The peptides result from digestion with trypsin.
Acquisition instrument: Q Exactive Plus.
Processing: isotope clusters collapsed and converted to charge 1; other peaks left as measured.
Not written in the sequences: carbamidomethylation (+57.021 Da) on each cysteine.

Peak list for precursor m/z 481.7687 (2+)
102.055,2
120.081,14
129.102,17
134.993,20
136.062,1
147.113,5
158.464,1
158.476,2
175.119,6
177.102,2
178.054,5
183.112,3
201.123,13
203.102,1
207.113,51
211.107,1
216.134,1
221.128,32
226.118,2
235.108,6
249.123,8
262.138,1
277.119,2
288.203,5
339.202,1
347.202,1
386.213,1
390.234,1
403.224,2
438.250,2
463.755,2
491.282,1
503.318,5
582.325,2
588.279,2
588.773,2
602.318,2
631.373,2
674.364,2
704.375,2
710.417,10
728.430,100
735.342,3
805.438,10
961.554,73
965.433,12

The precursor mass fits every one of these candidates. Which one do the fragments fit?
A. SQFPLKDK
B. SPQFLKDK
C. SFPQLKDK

Final answer: C, SFPQLKDK. Matched b and y ions by option: 5 for A, 5 for B and 8 for C.

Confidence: 0.99
Annotated peaks: imm F at 120.081, y(1)-H2O at 129.102, y(1) at 147.113, a(2) at 207.113, int(PQ) at 226.118, b(2) at 235.108, y(2) at 262.138, int(PQL) at 339.202, y(3) at 390.234, y(7)++ at 438.250, y(4) at 503.318, int(PQLKD) at 582.325, y(5) at 631.373, y(6)-H2O at 710.417, y(6) at 728.430